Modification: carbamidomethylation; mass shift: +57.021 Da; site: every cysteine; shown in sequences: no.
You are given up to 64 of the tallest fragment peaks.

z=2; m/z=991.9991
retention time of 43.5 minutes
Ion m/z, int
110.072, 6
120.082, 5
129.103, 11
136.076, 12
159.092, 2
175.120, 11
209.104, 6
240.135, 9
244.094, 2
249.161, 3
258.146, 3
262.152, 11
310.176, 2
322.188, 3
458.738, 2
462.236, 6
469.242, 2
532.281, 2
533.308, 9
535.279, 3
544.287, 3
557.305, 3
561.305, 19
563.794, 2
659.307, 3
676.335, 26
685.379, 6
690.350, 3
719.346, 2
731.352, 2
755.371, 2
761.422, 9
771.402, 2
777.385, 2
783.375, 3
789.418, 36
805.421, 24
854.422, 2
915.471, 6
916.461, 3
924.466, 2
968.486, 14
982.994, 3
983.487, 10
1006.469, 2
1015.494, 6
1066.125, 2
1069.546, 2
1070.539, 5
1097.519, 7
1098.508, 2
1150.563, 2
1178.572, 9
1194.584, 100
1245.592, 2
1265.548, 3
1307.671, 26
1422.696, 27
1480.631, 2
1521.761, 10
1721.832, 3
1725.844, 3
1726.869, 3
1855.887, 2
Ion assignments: 175.12 y1 +R | 262.15 y2 +S | 805.42 y7 | 968.49 y8 +Y | 1097.52 y9 +E | 1194.58 y10 +P | 1307.67 y11 +L | 1521.76 y13 +VD | 1725.84 y15 +GF | 258.15 b2 +KE | 462.24 b4 +GF | 561.31 b5 +V | 676.34 b6 +D | 789.42 b7 +L | 1178.57 b10 +PEY | 1422.70 b12 +PF | 1721.83 b15 +GLE | 690.35 y6-H2O | 854.42 y15-H2O++ | 240.14 b2-H2O | 544.29 b5-NH3 | 659.31 b6-NH3 | 771.40 b7-H2O | 731.35 b13-H2O++ | 533.31 a5 | 761.42 a7 | 982.99 prec-H2O++ | 983.49 prec-NH3++ | 120.08 imm. F | 136.08 imm. Y
Proposed peptides:
- KEGFVDLPEYPFGLESR (prob. 0.99)
Mass error: +2.6 ppm
Protein's organism: Homo sapiens
Precursor neutral mass: 1981.984 Da

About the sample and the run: In terms of species, the sample is from Homo sapiens. Frag. method: HCD.